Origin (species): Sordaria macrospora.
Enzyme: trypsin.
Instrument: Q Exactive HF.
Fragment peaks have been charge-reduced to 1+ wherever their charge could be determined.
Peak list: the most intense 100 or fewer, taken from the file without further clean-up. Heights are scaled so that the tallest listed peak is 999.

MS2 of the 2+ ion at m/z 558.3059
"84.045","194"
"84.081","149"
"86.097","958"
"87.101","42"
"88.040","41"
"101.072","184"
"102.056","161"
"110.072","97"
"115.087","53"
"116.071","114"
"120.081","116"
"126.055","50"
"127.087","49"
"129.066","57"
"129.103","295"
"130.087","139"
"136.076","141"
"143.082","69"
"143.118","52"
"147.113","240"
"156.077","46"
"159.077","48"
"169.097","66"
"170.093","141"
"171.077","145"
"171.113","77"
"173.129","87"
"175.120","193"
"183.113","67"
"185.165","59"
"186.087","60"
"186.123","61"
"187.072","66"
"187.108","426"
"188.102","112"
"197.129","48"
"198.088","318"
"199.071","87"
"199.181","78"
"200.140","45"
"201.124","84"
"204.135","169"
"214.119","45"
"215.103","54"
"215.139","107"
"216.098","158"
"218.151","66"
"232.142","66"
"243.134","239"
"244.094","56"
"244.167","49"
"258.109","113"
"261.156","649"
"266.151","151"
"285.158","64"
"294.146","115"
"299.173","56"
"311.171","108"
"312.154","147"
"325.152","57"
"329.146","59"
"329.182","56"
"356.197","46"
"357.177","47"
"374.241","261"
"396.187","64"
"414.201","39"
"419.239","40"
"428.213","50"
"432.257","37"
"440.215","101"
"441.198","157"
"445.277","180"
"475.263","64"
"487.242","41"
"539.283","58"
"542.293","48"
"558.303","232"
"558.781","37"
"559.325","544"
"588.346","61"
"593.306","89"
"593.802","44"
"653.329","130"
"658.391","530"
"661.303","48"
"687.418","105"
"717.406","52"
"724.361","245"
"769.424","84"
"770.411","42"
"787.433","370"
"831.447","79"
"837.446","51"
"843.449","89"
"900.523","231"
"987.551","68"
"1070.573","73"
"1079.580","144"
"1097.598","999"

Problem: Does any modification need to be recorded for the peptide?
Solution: No, none.

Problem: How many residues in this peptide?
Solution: Number of residues: 11.

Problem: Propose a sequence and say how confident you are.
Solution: {"QSLEVNALGGK": "very strong, 99%"}

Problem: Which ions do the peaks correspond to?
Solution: y1 at 147.113 | y2 at 204.135 | y3 at 261.156 | y4 at 374.241 | y5 at 445.277 | y7 at 658.391 | y8 at 787.433 | y9 at 900.523 | y10 at 987.551 | b2 at 216.098 | b3 at 329.182 | y1-H2O at 129.103 | y1-NH3 at 130.087 | y2-H2O at 186.123 | y2-NH3 at 187.108 | y6-NH3 at 542.293 | y8-H2O at 769.424 | y8-NH3 at 770.411 | b2-H2O at 198.088 | b2-NH3 at 199.071 | b3-H2O at 311.171 | b3-NH3 at 312.154 | b4-H2O at 440.215 | b4-NH3 at 441.198 | b5-H2O at 539.283 | b6-H2O at 653.329 | b7-H2O at 724.361 | b8-H2O at 837.446 | a1 at 101.072 | a2 at 188.102 | int(LG-CO) at 143.118 | int(LG) at 171.113 | int(SL-CO) at 173.129 | int(SL-H2O) at 183.113 | int(NA) at 186.087 | int(SL) at 201.124 | int(VN) at 214.119 | int(LE-CO) at 215.139 | int(LE) at 243.134 | int(VNA) at 285.158 | int(NAL) at 299.173 | int(NALG) at 356.197 | int(EVNA) at 414.201 | imm E-H2O at 84.045 | imm K-NH3 at 84.081 | imm L/I at 86.097 | imm E at 102.056 | imm L/I isotope at 87.101

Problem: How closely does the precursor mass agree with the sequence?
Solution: The calculated m/z is 558.3064, so the error is -0.9 ppm.

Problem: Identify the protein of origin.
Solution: Farnesyl diphosphate synthase (SMACR_03244, A0A8S9A2J7), residues 40 to 50.

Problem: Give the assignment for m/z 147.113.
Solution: The peak at m/z 147.113 comes from y1, that is, the last residue (K), charge 1+.

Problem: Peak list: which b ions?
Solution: b2 and b3.